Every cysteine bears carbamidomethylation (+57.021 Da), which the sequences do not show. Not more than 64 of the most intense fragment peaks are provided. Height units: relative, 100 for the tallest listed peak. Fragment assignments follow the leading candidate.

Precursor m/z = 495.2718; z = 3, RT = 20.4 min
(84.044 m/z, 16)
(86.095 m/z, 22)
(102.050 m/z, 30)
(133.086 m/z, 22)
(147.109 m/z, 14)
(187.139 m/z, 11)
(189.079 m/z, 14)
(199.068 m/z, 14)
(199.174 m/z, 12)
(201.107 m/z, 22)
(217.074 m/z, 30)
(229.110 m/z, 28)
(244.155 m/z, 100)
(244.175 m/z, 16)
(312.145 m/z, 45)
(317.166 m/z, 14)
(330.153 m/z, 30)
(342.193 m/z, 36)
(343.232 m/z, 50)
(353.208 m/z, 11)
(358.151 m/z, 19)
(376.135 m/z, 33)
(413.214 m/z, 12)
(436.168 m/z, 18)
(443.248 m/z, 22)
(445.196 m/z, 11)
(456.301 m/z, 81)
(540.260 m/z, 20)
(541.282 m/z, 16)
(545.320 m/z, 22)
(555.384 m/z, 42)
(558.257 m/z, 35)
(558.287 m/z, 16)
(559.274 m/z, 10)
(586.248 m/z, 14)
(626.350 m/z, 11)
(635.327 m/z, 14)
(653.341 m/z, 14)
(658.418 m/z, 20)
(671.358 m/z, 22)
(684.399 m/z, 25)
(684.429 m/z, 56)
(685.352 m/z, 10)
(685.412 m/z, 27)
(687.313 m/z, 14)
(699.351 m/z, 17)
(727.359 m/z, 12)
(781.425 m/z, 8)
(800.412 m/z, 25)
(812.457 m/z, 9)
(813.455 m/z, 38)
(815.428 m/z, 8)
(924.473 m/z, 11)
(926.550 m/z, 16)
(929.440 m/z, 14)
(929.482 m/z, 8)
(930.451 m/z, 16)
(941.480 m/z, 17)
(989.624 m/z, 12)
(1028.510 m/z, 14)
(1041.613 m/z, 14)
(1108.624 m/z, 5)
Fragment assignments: immonium E-H2O 84.044; immonium L/I 86.095; b2-H2O 199.068; y3 343.232; b4 443.248; b5-H2O 540.260; y5 555.384; b6-H2O 653.341; b6 671.358; y6 684.429; y8 926.550; b8 929.440; b9 1028.510
Best match: DTLLDLEEVIVPK, near certain
Mods: none | Calculated mass: 1482.8181 Da | Error: -16.5 ppm | Intensity explained: 23% | Bonds covered: 7 of 12 | Neutral mass: 1482.794 Da | Order not fixed by the main ion series: D1-L4, V11-K13

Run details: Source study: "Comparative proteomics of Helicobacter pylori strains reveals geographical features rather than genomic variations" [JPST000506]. The sample: organism: Helicobacter pylori. Proteolysis: trypsin.